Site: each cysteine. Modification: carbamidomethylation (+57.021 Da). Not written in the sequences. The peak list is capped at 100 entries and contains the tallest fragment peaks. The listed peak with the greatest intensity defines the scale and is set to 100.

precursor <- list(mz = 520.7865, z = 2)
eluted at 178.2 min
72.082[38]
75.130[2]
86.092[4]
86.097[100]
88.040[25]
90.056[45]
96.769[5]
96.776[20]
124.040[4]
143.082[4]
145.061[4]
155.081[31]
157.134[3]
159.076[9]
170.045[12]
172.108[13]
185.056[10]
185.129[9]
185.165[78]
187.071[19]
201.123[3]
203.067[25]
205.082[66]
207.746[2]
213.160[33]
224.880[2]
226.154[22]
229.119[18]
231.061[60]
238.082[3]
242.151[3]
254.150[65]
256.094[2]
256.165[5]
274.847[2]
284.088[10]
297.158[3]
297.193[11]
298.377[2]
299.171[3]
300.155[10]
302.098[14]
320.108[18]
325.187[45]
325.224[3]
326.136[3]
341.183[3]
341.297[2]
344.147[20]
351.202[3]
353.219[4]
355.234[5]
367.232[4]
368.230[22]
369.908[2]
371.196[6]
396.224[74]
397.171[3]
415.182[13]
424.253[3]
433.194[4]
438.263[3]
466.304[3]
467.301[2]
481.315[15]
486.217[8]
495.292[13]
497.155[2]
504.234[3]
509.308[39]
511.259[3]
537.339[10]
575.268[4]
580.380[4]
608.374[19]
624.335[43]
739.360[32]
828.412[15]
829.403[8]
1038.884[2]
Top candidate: VLPGVAALDDA (firm)
Theoretical neutral mass: 1039.5550 Da
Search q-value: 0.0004
Residues whose order the peaks leave open: V1-L2, P3-G4
Ion assignments: Imm-V at 72.082 | Imm-L/I at 86.097 | Imm-D at 88.040 | y1 at 90.056 | a2 at 185.165 | y2-18 at 187.071 | y2 at 205.082 | b2 at 213.160 | VAA internal at 242.151 | PGV internal at 254.150 | AAL internal at 256.165 | GVAA internal at 299.171 | ALD internal at 300.155 | y3-18 at 302.098 | y3 at 320.108 | PGVA internal at 325.187 | LDD internal at 344.147 | VAAL internal at 355.234 | b4 at 367.232 | AALD internal at 371.196 | PGVAA internal at 396.224 | y4-18 at 415.182 | y4 at 433.194 | b5 at 466.304 | y5-18 at 486.217 | y5 at 504.234 | PGVAAL internal at 509.308 | b6 at 537.339 | y6 at 575.268 | a7 at 580.380 | b7 at 608.374 | y9 at 828.412

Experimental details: Sample conditions: organism: Synechococcus; treatment: cyanophage infection. Protein cleavage by trypsin. Fragmentation by HCD; spectra measured on Q Exactive.